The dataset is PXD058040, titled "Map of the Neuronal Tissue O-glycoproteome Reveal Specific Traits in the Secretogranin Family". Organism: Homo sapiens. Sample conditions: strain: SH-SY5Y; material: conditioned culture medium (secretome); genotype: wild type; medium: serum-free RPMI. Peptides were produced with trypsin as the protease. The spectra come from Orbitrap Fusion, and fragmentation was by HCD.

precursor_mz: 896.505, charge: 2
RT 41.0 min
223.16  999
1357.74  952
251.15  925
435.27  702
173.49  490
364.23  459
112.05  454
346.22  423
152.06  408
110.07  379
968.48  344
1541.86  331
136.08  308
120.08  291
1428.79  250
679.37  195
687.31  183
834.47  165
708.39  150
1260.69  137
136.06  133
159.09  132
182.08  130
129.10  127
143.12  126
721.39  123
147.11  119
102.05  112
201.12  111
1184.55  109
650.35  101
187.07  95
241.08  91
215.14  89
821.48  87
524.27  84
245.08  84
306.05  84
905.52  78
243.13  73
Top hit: HIIAPPDQVIALTFEK
Confidence: 99%
Modifications: none
Formula: C84H134N20O23
Explained intensity: 65%
Bonds covered: 8 of 15
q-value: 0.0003
Protein's organism: Homo sapiens
Precursor neutral mass: 1790.995 Da
Termini: one end was not made by the enzyme
Peak assignments: 147.11 -> y(1) +K, 524.27 -> y(4) +TFE, 708.39 -> y(6) +AL, 821.48 -> y(7) +I, 1260.69 -> y(11), 1357.74 -> y(12) +P, 679.37 -> y(12)++, 1428.79 -> y(13) +A, 1541.86 -> y(14) +I, 251.15 -> b(2) +HI, 364.23 -> b(3) +I, 435.27 -> b(4) +A, 129.10 -> y(1)-H2O, 346.22 -> b(3)-H2O, 223.16 -> a(2), 215.14 -> internal LT, 650.35 -> internal PPDQVI, 102.05 -> E immonium, 110.07 -> H immonium, 120.08 -> F immonium